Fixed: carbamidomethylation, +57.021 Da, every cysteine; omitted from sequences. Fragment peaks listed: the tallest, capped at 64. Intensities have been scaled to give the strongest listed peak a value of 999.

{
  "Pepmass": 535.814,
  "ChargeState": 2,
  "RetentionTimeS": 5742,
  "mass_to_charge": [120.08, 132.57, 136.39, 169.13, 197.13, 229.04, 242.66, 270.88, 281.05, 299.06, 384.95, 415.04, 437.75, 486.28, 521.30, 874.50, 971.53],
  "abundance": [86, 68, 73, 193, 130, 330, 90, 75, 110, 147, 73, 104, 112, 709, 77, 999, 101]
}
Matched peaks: 169.13 [a2], 197.13 [b2], 437.75 [y8++], 486.28 [y9++], 874.50 [y8]
Peptide: VPQVNSKLVS
Certainty: low
Precursor neutral mass: 1069.613 Da

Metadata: The biological source of the sample is Homo sapiens. Protein digestion was performed with Lys-N. Setup: Orbitrap Eclipse, HCD.